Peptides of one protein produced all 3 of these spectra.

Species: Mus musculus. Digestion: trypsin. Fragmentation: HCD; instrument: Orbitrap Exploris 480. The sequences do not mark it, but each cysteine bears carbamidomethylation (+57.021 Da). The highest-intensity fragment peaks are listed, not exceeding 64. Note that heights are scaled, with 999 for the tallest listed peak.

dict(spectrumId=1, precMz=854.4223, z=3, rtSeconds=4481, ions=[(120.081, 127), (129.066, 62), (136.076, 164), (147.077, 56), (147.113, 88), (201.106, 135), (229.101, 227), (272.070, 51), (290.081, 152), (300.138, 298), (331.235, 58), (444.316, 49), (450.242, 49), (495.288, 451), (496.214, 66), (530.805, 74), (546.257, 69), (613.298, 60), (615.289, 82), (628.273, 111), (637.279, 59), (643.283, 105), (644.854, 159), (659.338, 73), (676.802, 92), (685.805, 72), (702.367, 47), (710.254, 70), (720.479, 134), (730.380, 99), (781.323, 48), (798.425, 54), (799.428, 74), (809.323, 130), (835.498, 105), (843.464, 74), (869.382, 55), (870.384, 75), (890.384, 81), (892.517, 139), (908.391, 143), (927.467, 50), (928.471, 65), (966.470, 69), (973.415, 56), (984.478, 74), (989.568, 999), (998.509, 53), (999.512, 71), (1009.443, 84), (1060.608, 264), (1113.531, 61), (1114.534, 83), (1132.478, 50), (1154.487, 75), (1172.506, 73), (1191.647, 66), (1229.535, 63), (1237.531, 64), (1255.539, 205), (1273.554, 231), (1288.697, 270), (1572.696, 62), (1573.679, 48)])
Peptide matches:
#1 ECPEGHVVTYTPMAPGN(+0.98)YLIAIK	confident, 98%
Peak labels: 147.113: y1, 331.235: y3, 444.316: y4, 835.498: y7, 892.517: y8, 989.568: y9, 495.288: y9++, 1060.608: y10, 530.805: y10++, 1191.647: y11, 1288.697: y12, 644.854: y12++, 290.081: b2, 710.254: b6, 809.323: b7, 908.391: b8, 1009.443: b9, 1172.506: b10, 1273.554: b11, 637.279: b11++, 685.805: b12++, 1572.696: b14, 272.070: b2-H2O, 890.384: b8-H2O, 496.214: b9-H2O++, 1154.487: b10-H2O, 1255.539: b11-H2O, 628.273: b11-H2O++, 676.802: b12-H2O++, 201.106: PM-CO internal, 229.101: PM internal, 300.138: PMA internal, 546.257: PGN(+0.98)YL internal, 659.338: PGN(+0.98)YLI internal, 136.076: Imm-Y

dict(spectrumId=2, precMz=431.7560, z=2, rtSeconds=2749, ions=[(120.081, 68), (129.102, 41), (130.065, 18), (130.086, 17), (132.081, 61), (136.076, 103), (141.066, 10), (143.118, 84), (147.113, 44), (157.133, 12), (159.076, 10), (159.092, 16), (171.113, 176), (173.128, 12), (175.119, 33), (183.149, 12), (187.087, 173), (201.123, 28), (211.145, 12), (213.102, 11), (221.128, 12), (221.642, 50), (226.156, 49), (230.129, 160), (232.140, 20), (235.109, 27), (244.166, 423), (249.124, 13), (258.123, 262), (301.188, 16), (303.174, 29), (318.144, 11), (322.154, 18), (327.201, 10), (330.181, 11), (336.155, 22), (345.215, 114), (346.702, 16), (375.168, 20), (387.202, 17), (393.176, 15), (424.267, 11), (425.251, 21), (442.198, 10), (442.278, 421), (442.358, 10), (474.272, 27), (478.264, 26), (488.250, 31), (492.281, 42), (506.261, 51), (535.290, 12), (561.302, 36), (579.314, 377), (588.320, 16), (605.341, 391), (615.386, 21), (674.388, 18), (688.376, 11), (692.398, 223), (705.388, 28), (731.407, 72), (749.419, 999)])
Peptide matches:
#1 IGISFTPK	confident, 99%
Peak labels: 147.113: y1, 244.166: y2, 345.215: y3, 492.281: y4, 579.314: y5, 692.398: y6, 346.702: y6++, 749.419: y7, 171.113: b2, 129.102: y1-H2O, 130.086: y1-NH3, 226.156: y2-H2O, 327.201: y3-H2O, 474.272: y4-H2O, 561.302: y5-H2O, 674.388: y6-H2O, 731.407: y7-H2O, 143.118: a2, 173.128: IS-CO internal, 201.123: IS internal, 221.128: FT-CO internal, 235.109: SF internal, 249.124: FT internal, 318.144: SFT-H2O internal, 336.155: SFT internal, 120.081: Imm-F

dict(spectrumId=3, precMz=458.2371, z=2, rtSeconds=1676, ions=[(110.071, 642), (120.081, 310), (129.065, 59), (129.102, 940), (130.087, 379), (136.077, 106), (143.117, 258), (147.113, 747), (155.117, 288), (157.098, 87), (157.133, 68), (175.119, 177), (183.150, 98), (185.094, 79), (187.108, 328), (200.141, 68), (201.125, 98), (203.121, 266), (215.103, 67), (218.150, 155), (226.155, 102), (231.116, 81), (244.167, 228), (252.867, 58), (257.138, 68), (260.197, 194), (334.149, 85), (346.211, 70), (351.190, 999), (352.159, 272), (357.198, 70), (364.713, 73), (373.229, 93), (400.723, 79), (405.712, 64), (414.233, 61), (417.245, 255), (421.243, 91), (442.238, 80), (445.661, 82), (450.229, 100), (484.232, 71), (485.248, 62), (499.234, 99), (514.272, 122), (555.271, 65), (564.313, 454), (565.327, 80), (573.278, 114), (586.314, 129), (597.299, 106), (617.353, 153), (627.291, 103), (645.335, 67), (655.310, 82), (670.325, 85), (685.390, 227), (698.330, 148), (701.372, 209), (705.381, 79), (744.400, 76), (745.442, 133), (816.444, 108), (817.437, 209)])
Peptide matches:
#1 DVHFAGAAK	confident, 99%
Peak labels: 147.113: y1, 218.150: y2, 346.211: y4, 417.245: y5, 564.313: y6, 701.372: y7, 351.190: y7++, 400.723: y8++, 215.103: b2, 352.159: b3, 499.234: b4, 627.291: b6, 698.330: b7, 129.102: y1-H2O, 130.087: y1-NH3, 200.141: y2-H2O, 201.125: y2-NH3, 334.149: b3-H2O, 187.108: a2, 129.065: AG internal, 110.071: Imm-H, 120.081: Imm-F

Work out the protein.
Filamin-C (Flnc, Q8VHX6).